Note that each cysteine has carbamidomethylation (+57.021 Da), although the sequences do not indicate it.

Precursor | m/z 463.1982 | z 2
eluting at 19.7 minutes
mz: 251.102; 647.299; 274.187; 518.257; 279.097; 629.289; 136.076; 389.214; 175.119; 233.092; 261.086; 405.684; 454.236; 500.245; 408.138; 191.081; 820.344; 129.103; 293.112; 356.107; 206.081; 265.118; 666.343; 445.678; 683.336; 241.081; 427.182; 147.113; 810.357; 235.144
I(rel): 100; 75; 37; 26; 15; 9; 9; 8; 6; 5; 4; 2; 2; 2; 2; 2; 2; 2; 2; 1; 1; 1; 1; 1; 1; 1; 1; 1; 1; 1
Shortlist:
* DYEEDVR (prob. 99%)
Modified residues: none
Backbone bonds with an ion: 6 of 6
Precursor neutral mass: 924.382 Da
Identified fragments: {"136.08": "immonium Y", "175.12": "y1+", "251.10": "a2+", "261.09": "b2-H2O+", "265.12": "internal YE-CO", "274.19": "y2+", "279.10": "b2+", "293.11": "internal YE", "389.21": "y3+", "405.68": "y6++", "408.14": "b3+", "500.25": "y4-H2O+", "518.26": "y4+", "629.29": "y5-H2O+", "647.30": "y5+", "810.36": "y6+"}

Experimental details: Experimental condition: run type: standard. Fragmentation technique: HCD. Material: synthetic peptides.